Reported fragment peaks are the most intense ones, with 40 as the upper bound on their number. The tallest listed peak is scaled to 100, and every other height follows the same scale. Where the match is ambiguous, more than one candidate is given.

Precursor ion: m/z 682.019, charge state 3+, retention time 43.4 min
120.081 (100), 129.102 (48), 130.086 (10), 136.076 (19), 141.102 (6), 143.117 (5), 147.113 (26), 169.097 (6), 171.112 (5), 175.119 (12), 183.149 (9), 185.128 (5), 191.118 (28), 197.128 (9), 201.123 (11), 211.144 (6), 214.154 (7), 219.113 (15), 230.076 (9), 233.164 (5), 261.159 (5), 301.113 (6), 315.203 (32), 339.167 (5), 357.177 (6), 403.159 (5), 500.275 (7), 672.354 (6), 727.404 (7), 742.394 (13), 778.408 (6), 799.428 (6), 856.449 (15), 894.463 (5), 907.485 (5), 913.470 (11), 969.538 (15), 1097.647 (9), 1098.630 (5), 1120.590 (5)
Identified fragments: 120.081 = Imm-F, 129.102 = y1-H2O+, 130.086 = y1-NH3+, 141.102 = internal PA-CO, 143.117 = internal LG-CO, 147.113 = y1+, 169.097 = internal PA, 171.112 = internal LG, 191.118 = a2+, 201.123 = y2-NH3+, 219.113 = b2+, 230.076 = internal DN, 301.113 = internal ADN, 315.203 = y3+, 339.167 = internal IEN-H2O, 357.177 = internal IEN, 500.275 = y5+, 727.404 = y7+, 742.394 = y14++, 856.449 = y8+, 913.470 = y17++, 969.538 = y9+, 1097.647 = y10+
Proposed peptide: FADNLGDDVKIENIGQPAK
Match probability: 0.99
Competing matches: nothing close
Formula: C89H142N24O31 | Theoretical neutral mass: 2043.0273 Da | Matched intensity: 77% | Measured neutral mass: 2043.035 Da

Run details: Sample from Arabidopsis thaliana. Enzyme: trypsin. The fragmentation method was HCD, and the measurements were made on Orbitrap Exploris 480.